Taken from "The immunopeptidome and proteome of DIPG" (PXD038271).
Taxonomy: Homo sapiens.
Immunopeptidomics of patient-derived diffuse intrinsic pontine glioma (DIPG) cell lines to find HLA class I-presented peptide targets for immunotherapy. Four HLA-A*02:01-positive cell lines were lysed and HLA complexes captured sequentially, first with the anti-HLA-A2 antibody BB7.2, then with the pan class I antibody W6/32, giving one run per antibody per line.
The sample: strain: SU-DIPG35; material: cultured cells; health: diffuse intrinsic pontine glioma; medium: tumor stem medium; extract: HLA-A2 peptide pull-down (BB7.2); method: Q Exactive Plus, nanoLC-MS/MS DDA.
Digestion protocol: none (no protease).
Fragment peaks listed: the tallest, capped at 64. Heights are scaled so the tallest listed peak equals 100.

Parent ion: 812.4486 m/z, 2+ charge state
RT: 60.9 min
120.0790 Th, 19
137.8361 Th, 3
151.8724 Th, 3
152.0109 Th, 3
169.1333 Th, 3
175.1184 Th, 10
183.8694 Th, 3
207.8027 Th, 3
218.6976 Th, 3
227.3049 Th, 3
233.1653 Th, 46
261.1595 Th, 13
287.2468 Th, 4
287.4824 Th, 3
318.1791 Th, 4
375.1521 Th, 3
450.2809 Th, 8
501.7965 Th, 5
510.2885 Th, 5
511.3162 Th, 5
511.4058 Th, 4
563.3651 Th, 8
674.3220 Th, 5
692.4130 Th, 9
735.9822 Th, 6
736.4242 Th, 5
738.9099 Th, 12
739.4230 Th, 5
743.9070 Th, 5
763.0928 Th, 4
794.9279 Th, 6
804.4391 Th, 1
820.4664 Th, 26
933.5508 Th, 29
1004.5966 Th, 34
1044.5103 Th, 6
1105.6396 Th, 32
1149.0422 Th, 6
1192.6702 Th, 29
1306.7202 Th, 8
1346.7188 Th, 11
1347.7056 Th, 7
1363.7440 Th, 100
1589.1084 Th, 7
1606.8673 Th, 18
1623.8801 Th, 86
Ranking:
- FIGNSTAIQELFKR: almost certain, 99%
Theoretical neutral mass: 1622.8780 Da | Mass error: +2.8 ppm | Intensity explained: 80% | Backbone bonds with an ion: 12 of 13 | Observed mass: 1622.883 Da | Order not shown by the fragments: F12-K13
Fragment ions: y12+ at 1363.7440 | precursor+ at 1623.8801 | a2+ at 233.1653 | y8+ at 1004.5966 | y9+ at 1105.6396 | y10+ at 1192.6702 | y7+ at 933.5508 | y6+ at 820.4664 | Imm-F at 120.0790 | b2+ at 261.1595 | y13++ at 738.9099 | y12-NH3+ at 1346.7188 | y1+ at 175.1184 | y5+ at 692.4130 | y11+ at 1306.7202 | y3+ at 450.2809 | y4+ at 563.3651 | b10-NH3+ at 1044.5103 | b7-NH3+ at 674.3220 | b3+ at 318.1791